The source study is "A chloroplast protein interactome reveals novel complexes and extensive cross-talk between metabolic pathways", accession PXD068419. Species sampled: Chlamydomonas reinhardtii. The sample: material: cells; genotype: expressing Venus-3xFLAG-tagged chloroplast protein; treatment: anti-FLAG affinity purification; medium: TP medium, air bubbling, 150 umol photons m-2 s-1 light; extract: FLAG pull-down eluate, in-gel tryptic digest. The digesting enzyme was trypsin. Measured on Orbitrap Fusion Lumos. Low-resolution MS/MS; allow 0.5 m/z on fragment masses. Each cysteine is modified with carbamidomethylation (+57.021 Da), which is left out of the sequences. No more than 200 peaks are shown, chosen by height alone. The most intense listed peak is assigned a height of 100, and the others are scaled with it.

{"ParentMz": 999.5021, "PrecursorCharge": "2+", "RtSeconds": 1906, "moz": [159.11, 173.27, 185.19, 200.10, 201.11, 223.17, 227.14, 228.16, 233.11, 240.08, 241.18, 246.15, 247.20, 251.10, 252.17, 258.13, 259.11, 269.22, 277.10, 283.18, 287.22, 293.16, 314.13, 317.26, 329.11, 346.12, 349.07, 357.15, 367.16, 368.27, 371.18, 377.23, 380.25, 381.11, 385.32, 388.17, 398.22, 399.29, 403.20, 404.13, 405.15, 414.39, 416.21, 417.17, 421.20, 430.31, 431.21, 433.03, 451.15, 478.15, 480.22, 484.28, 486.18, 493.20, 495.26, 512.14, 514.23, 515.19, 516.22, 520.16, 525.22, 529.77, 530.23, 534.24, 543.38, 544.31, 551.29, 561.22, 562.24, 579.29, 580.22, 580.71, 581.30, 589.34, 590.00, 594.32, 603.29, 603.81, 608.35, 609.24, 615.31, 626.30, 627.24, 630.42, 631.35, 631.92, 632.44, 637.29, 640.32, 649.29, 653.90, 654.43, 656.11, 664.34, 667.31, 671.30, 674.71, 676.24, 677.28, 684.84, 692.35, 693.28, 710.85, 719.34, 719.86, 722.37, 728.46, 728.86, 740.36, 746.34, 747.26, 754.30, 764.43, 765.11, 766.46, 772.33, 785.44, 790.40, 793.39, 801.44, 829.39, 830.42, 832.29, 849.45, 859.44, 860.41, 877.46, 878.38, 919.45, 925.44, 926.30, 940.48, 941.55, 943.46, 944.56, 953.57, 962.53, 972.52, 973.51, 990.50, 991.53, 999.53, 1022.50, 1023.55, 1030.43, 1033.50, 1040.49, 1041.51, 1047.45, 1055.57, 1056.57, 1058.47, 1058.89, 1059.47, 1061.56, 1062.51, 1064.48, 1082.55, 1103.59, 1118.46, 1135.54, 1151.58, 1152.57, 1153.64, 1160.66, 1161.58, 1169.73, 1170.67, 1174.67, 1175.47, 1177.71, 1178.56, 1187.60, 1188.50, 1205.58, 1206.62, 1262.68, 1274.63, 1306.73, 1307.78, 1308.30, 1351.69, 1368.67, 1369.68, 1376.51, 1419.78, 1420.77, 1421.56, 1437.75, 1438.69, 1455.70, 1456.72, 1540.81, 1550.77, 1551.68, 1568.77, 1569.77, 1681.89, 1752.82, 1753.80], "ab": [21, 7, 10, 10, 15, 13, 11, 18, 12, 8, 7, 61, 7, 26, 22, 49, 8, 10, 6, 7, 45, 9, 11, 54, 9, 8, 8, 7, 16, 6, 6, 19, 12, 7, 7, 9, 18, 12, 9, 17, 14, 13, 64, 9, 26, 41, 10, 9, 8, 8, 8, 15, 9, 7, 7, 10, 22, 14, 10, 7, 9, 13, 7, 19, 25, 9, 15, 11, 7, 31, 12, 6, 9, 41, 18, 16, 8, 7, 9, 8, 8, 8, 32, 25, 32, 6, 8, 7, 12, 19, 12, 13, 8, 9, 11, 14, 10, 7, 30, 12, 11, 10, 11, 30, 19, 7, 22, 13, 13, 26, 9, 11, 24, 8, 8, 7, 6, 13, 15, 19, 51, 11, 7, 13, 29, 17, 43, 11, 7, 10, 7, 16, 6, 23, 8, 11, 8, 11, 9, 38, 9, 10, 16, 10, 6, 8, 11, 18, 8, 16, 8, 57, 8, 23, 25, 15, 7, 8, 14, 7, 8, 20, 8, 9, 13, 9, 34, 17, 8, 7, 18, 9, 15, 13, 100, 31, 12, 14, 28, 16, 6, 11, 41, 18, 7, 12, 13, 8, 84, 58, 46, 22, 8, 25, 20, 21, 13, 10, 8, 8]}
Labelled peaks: [(246.15, "y2 +VK"), (317.26, "y3 +A"), (430.31, "y4 +L"), (543.38, "y5 +L"), (630.42, "y6 +S"), (793.39, "y7 +Y"), (940.48, "y8 +F"), (1055.57, "y9 +D"), (1169.73, "y10 +N"), (1306.73, "y11 +H"), (653.90, "y11++"), (1419.78, "y12 +L"), (159.11, "b2 +SA"), (287.22, "b3 +Q"), (416.21, "b4 +E"), (579.29, "b5 +Y"), (692.35, "b6 +L"), (829.39, "b7 +H"), (943.46, "b8 +N"), (1058.47, "b9 +D"), (1205.58, "b10 +F"), (1368.67, "b11 +Y"), (1455.70, "b12 +S"), (1568.77, "b13 +L"), (1681.89, "b14 +L"), (1752.82, "b15 +A"), (269.22, "b3-H2O"), (398.22, "b4-H2O"), (561.22, "b5-H2O"), (925.44, "b8-H2O"), (1040.49, "b9-H2O"), (1041.51, "b9-NH3"), (1187.60, "b10-H2O"), (1550.77, "b13-H2O"), (551.29, "a5"), (664.34, "a6"), (801.44, "a7"), (1030.43, "a9"), (1540.81, "a13"), (990.50, "p-H2O++"), (417.17, "b4 isotope"), (431.21, "y4 isotope"), (544.31, "y5 isotope"), (580.22, "b5 isotope"), (830.42, "b7 isotope"), (926.30, "b8-H2O isotope"), (941.55, "y8 isotope"), (944.56, "b8 isotope"), (1056.57, "y9 isotope"), (1170.67, "y10 isotope"), (1206.62, "b10 isotope"), (1307.78, "y11 isotope"), (1369.68, "b11 isotope"), (1456.72, "b12 isotope"), (1569.77, "b13 isotope"), (1753.80, "b15 isotope")]
First choice: SAQEYLHNDFYSLLAVK
Match probability: 0.99
Elemental formula: C92H136N22O28; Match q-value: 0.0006; From protein: Small ribosomal subunit protein uS9c (rps9, O20029); Residues: 33-49; Stretches of unproven order: S1-A2, V16-K17